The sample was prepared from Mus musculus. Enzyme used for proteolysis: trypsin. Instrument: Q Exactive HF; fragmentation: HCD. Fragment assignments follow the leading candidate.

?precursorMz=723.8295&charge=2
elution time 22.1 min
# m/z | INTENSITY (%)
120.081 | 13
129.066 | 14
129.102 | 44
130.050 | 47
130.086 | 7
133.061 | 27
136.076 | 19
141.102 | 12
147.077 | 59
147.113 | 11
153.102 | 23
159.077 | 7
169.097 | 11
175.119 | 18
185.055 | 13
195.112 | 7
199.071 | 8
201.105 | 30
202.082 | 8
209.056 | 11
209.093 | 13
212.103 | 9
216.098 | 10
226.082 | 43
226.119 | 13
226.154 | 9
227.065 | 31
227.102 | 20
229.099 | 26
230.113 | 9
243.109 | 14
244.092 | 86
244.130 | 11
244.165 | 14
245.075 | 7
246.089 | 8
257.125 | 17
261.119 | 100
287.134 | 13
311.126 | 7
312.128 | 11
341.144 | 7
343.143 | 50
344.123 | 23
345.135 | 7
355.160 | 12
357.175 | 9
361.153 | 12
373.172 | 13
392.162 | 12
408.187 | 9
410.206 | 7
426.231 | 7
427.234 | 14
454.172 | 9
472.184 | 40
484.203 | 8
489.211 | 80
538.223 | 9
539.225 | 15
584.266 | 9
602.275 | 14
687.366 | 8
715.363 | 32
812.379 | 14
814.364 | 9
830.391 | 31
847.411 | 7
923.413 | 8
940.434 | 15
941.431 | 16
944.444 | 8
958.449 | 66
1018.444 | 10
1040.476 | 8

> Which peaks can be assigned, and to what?
y1	147.077
y2	261.119
y3	392.162
y4	489.211
b2	244.130
b3	373.172
b5	602.275
b6	715.363
b7	830.391
b8	958.449
y1-H2O	129.066
y1-NH3	130.050
y2-H2O	243.109
y2-NH3	244.092
y4-NH3	472.184
b2-H2O	226.119
b2-NH3	227.102
b3-H2O	355.160
b5-H2O	584.266
b7-H2O	812.379
b8-H2O	940.434
a6	687.366
internal PM-CO	201.105
internal TQ-H2O	212.103
internal DE-H2O	227.065
internal PM	229.099
internal TQ	230.113
internal DE	245.075
internal MN	246.089
internal DQP	341.144
internal PMN	343.143
internal QLD	357.175
b8-H2O iso1	941.431

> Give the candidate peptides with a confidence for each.
KDETQLDQPMNQ, almost certain

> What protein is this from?
Multidrug and toxin extrusion protein 1 (Slc47a1, Q8K0H1), residues 509 to 520.

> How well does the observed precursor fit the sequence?
The theoretical m/z is 723.8301, which gives an error of -0.8 ppm.

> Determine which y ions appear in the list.
y1, y2, y3 and y4.